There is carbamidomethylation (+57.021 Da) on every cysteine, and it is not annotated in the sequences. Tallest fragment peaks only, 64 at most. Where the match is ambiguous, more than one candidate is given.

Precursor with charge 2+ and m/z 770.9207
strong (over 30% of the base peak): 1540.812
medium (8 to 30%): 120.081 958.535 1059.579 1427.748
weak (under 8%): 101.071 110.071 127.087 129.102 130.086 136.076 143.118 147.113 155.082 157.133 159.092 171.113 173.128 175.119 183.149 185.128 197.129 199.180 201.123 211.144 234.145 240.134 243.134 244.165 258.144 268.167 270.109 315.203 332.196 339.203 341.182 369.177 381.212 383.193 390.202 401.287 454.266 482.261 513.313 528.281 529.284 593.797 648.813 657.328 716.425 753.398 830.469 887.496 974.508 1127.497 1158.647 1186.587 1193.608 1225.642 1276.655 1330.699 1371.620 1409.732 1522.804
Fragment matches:
175.119  y1
183.149  a2
211.144  b2
268.167  b3
270.109  int. PGD
369.177  int. PGDV
383.193  b4
401.287  y3
454.266  a5
482.261  b5
716.425  y6
830.469  y7
887.496  y8
958.535  y9
1059.579  y10
1158.647  y11
1330.699  y13
1409.732  y14-H2O
1427.748  y14
What it could be: {"IPGDVTAGNSLDILR": "high"}
Calculated mass: 1539.8257 Da
Precursor error: +0.8 ppm
Explained intensity: 31%
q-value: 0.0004
Measured neutral mass: 1539.827 Da

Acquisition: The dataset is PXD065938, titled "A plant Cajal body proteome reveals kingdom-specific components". Derived from Nicotiana benthamiana. Sample conditions: material: leaf nuclear fractions and isolated Cajal bodies; extract: fluorescence-activated sorted nuclei and particles, crosslink reversed; method: label-free, Orbitrap Exploris 480, top20 HCD; pooled peak list. Protease used: trypsin. Charge deconvolution was applied to those fragments whose charge was readable.